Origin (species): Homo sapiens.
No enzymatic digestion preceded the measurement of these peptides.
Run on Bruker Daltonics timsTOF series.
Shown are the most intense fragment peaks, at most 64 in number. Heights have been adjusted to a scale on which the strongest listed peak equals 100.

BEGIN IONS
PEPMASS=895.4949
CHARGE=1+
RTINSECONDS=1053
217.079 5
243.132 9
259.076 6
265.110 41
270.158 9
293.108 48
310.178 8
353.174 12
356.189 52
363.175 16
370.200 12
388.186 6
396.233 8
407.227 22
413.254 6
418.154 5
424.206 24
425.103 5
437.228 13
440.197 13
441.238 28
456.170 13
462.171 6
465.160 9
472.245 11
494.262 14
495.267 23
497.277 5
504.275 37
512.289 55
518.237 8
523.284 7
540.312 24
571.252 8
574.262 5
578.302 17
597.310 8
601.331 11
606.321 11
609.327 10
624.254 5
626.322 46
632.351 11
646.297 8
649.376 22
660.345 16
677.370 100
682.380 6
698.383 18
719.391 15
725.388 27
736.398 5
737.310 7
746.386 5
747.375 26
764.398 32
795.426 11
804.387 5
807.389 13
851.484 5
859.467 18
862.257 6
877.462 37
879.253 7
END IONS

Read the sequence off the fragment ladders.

The neutral mass is 894.488 Da for the 1+ precursor at m/z 895.4949.

The y ions, taken from the C-terminus, build up from water plus a proton (19.018):
y(n) 356.189: +337.171 = a gap that this step does not resolve
y(n) 512.289: +156.100 = tentatively R, or G + V, order unknown
y(n) 626.322: +114.033 = N
y(n) 725.388: +99.066 = V
From: last y ion; to: whole peptide (MH+); difference: 170.11 = tentatively A + V, or G + L/I, order unknown

For the b series, read from the N-terminus and start from a proton (1.007):
b(n) 441.238: +440.231 = a gap that this step does not resolve
b(n) 540.312: +99.074 = V
b(n) 677.370: +137.058 = H
b(n) 764.398: +87.028 = S
Delta (MH+ - H2O - last b): 113.09 = L/I

Between the cleavages of b 441.238 and y 512.289, by the precursor mass: 57.02 = G

Together the steps give {170.11}VNGVHSL, with each open stretch written as its mass. Each L may be isoleucine.

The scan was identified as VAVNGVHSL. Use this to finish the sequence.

The gap of 170.11 is VA, calculated 170.106.
The peptide's calculated mass is 894.492 Da.

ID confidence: secure, 99%
Marked peaks:
677.37: b7
512.29: y5
356.19: y3
626.32: y6
764.40: b8
441.24: b5
725.39: y7
747.38: b8-NH3
540.31: b6
649.38: a7
660.35: b7-NH3
494.26: y5-H2O
370.20: VNGV internal
523.28: b6-NH3
413.25: a5
746.39: b8-H2O
736.40: a8